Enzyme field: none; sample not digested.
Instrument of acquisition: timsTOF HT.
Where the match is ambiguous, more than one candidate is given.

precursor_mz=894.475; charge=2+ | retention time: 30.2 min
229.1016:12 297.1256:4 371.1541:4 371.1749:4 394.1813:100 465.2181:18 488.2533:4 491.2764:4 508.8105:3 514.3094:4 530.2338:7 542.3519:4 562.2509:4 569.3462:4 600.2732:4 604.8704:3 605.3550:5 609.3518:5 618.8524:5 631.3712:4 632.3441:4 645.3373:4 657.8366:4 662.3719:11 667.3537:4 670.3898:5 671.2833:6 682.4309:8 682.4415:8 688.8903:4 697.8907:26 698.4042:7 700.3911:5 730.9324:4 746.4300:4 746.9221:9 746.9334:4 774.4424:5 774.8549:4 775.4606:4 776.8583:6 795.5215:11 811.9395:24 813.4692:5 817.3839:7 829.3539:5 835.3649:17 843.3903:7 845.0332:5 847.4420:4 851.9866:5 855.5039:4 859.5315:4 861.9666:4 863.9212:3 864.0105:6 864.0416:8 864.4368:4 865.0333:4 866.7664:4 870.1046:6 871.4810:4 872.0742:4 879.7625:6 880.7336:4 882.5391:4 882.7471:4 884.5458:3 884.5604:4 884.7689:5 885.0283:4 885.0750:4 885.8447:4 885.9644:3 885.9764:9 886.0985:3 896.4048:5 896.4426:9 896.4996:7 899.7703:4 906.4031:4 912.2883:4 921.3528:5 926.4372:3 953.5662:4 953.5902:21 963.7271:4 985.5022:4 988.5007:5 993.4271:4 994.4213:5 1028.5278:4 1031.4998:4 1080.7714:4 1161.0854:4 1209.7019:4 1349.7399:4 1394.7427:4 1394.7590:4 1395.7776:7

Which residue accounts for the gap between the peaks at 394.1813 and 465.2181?
The separation is 71.0368, consistent with alanine (A) at residue mass 71.0371.

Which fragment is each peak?
y3 at 394.1813; b15^2 at 697.8907; b17^2 at 811.9395; b10 at 953.5902; y4 at 465.2181; y8 at 835.3649; PM internal at 229.1016; b8 at 795.5215; b14^2 at 662.3719; b7 at 682.4309; y2 at 297.1256; b15 at 1394.7590; b16^2 iso1 at 746.9334; b15-H2O^2 at 688.8903; PSAD internal at 371.1541; y10 at 993.4271; b9 at 882.5391; b6 at 569.3462; y9 at 906.4031; b16^2 at 746.4300; b13^2 at 604.8704; p-NH3^2 at 885.9644

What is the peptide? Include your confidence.
GGAKRVIISAPSADAPMF
Confidence: 0.99
Other possibilities: none

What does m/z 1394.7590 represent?
At m/z 1394.7590 the ion is b15, which denotes the first 15 residues (GGAKRVIISAPSADA), charge 1+.

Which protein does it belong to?
Glyceraldehyde-3-phosphate dehydrogenase (Gapdh, P16858), residues 112 to 129 (not unique: other genes encoding it, 4).